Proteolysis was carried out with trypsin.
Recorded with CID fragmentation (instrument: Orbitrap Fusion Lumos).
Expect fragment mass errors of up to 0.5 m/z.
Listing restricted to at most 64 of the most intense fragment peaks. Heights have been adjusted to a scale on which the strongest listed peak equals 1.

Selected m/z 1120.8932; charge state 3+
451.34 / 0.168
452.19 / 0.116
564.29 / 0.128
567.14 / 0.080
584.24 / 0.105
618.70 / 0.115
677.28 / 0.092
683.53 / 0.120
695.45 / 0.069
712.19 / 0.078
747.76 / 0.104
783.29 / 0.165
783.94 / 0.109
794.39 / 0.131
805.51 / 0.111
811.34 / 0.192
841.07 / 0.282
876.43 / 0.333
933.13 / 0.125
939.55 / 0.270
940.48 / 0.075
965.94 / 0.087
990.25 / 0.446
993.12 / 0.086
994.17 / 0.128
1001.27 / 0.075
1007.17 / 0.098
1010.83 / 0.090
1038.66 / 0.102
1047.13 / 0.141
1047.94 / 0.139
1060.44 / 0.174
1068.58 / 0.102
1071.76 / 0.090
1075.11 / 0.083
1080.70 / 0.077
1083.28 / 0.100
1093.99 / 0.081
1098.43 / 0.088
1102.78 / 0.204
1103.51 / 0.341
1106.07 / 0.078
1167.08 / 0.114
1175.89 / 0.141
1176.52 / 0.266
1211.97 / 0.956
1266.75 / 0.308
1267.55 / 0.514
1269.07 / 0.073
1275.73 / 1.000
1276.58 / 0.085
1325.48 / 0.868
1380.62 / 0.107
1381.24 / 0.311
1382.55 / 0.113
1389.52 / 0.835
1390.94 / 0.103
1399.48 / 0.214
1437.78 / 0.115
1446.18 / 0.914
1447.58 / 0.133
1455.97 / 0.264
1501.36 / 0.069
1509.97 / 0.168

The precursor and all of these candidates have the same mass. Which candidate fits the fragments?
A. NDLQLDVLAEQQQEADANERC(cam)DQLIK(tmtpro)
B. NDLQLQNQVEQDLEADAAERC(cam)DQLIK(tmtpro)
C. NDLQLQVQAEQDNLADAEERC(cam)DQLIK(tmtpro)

Best fit: C

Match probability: 0.99
What each peak is: 451.34 is y1; 564.29 is y2; 567.14 is b5-NH3; 584.24 is b5; 677.28 is y3; 683.53 is y8 2+; 695.45 is b6-NH3; 712.19 is b6; 794.39 is b7-NH3; 805.51 is y4 or b14 2+; 811.34 is b7; 841.07 is b15 2+ or y11 2+; 876.43 is y12 2+; 933.13 is y13 2+; 939.55 is b8; 940.48 is b8 13C; 990.25 is y14 2+; 1007.17 is y23 3+; 1038.66 is y15-H2O 2+ or y24-H2O 3+; 1080.70 is y6; 1176.52 is y17 2+; 1211.97 is y18 2+; 1266.75 is y19-H2O 2+; 1267.55 is b11; 1275.73 is y19 2+; 1325.48 is y20 2+; 1382.55 is b12; 1389.52 is y21 2+; 1399.48 is b24 2+; 1446.18 is y22 2+; 1455.97 is b25 2+; 1509.97 is y23 2+